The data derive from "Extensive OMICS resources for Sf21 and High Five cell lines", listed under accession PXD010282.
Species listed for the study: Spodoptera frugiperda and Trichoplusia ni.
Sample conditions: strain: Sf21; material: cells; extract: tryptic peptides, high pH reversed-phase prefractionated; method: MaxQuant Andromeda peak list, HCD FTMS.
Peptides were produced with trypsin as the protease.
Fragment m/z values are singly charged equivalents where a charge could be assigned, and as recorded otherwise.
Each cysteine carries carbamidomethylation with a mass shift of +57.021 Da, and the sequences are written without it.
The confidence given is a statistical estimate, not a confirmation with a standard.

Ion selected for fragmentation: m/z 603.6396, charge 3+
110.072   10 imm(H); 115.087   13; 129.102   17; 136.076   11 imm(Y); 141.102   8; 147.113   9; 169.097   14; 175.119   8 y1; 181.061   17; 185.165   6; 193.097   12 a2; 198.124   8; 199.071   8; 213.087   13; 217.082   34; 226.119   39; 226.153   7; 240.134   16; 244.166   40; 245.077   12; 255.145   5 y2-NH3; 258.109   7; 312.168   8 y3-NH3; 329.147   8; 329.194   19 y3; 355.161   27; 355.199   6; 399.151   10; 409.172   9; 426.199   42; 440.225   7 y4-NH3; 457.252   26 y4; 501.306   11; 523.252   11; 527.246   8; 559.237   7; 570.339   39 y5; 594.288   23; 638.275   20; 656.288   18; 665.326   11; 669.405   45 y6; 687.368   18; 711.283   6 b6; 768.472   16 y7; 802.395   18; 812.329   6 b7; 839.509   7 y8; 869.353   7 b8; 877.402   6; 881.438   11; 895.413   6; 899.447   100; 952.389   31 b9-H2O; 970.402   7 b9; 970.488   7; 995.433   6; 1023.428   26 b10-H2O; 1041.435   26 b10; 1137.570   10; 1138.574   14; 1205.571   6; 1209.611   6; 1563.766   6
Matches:
- GYSHHETGTAVVIQGPR - firm
Molecular formula: C78H121N25O25 | Precursor mass error: +0.2 ppm | Bonds covered: 10 of 16 | Precursor neutral mass: 1807.897 Da | Order taken from the database: G1-E6, G15-P16